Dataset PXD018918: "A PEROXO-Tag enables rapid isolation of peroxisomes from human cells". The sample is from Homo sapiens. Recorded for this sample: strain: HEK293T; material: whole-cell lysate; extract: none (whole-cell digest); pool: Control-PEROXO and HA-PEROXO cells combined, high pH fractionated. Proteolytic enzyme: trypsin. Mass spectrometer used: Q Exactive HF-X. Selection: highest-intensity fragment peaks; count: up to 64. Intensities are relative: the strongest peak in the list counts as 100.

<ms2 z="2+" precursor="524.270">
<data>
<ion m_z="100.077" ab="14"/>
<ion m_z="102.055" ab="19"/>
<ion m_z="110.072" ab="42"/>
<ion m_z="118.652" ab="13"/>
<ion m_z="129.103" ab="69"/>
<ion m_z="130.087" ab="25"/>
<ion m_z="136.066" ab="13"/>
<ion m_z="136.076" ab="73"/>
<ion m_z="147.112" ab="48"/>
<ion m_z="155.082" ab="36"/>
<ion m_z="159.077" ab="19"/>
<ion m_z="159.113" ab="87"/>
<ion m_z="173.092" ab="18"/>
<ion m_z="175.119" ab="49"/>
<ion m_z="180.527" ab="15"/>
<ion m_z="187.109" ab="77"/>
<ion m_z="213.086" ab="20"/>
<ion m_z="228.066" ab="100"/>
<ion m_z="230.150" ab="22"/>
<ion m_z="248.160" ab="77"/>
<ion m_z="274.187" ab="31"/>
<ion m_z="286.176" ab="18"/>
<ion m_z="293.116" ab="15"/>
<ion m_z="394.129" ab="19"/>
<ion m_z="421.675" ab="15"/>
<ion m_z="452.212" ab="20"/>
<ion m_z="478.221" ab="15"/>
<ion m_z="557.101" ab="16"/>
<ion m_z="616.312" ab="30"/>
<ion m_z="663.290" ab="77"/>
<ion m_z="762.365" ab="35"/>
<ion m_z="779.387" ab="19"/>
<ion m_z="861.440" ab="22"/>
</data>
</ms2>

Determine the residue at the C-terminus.
Lysine (K).

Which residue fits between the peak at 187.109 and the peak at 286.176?
That is a gap of 99.067, so it matches valine (V) (residue mass 99.068).

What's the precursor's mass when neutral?
Using (m/z − 1.00728) × 2, the mass is 1046.525 Da.

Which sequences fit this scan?
SVVVGGASEDK [99%]

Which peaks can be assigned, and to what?
159.113 is a2, 187.109 is b2, 663.290 is y7, 129.103 is y1-H2O, 147.112 is y1, 762.365 is y8, 130.087 is y1-NH3, 861.440 is y9, 102.055 is imm E, 286.176 is b3, 478.221 is y4